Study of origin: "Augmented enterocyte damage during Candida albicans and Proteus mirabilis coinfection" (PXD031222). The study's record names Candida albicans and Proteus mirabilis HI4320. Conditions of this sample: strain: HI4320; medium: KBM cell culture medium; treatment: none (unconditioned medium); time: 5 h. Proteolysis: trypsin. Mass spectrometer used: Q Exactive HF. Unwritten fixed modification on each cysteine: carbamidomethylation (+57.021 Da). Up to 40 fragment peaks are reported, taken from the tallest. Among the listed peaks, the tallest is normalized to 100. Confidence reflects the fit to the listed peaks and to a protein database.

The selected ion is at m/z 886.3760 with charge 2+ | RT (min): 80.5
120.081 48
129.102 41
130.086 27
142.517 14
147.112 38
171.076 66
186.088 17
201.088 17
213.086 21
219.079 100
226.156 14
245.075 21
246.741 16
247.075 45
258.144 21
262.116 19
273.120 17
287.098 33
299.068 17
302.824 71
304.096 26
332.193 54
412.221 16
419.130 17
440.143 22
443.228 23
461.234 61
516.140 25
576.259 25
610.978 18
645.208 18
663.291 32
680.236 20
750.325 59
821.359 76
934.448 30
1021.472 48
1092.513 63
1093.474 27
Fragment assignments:
mz,ion
147.112,y1 +K
332.193,y3 +GQ
461.234,y4 +E
576.259,y5 +D
663.291,y6 +S
750.325,y7 +S
821.359,y8 +A
934.448,y9 +L
1021.472,y10 +S
1092.513,y11 +A
247.075,b2 +DM
304.096,b3 +G
680.236,b6 +DNF
129.102,y1-H2O
130.086,y1-NH3
258.144,y2-NH3
443.228,y4-H2O
516.140,b5-NH3
219.079,a2
186.088,int GQ
245.075,int DE
262.116,int NF
287.098,int GDN
120.081,imm(F)
Putative peptide: DMGDNFASLASSDEGQK (0.99)
Mods: none | Calculated mass: 1770.7367 Da | Bonds covered: 12 of 16 | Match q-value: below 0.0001 | Source protein: Periplasmic chaperone PpiD (ppiD, B4EU57) | Order taken from the database: D1-M2, D4-F6, G15-Q16